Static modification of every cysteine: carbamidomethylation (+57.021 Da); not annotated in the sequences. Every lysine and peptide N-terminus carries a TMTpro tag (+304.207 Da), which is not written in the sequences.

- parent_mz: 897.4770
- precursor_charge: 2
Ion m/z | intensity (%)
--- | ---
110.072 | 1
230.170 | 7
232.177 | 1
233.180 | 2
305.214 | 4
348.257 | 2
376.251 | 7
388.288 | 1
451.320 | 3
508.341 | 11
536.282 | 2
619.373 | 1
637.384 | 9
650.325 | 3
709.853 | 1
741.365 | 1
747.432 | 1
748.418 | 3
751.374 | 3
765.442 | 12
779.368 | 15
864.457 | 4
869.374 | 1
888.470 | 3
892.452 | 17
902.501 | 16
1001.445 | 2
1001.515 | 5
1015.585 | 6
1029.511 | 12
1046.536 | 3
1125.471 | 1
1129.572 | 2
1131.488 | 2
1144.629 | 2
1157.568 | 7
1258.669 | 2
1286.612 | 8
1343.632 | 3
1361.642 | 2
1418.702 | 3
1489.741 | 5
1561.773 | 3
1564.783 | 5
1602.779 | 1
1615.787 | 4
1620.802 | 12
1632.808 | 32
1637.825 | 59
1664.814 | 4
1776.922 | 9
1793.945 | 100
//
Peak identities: 451.320 = y(1) +K, 508.341 = y(2) +G, 637.384 = y(3) +E, 765.442 = y(4) +Q, 902.501 = y(5) +H, 1015.585 = y(6) +L, 1144.629 = y(7) +E, 1258.669 = y(8) +N, 1418.702 = y(9) +C, 709.853 = y(9)++, 376.251 = b(1) +A, 536.282 = b(2) +C, 650.325 = b(3) +N, 779.368 = b(4) +E, 892.452 = b(5) +L, 1029.511 = b(6) +H, 1157.568 = b(7) +Q, 1286.612 = b(8) +E, 1343.632 = b(9) +G, 619.373 = y(3)-H2O, 747.432 = y(4)-H2O, 748.418 = y(4)-NH3, 348.257 = a(1), 751.374 = a(4), 864.457 = a(5), 1001.515 = a(6), 1129.572 = a(7), 888.470 = precursor-H2O++, 1793.945 = precursor, 110.072 = immonium H, 305.214 = tag ion
Best match: ACNELHQEGK, very high, 99%
Chemical formula: C63[13C]14H126N18[15N]4O24S
Precursor mass error: +0.4 ppm
Bond coverage: 9 of 9
Source protein: Aflatoxin B1 aldehyde reductase member 4 (AKR7L, A0A9F5IVE6)
Residues: 137-146
Species: Python bivittatus
Precursor neutral mass: 1792.939 Da
Stretches of unproven order: none

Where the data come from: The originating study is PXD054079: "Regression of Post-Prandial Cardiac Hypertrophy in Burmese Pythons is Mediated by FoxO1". Origin (species): Python bivittatus. Sample details: material: heart ventricle tissue; mixed: pooled feeding timepoints (TMT multiplex). Enzymatic digestion was performed using trypsin. These spectra were measured on Q Exactive HF-X. The software merged each recognised isotope cluster into one peak at charge 1.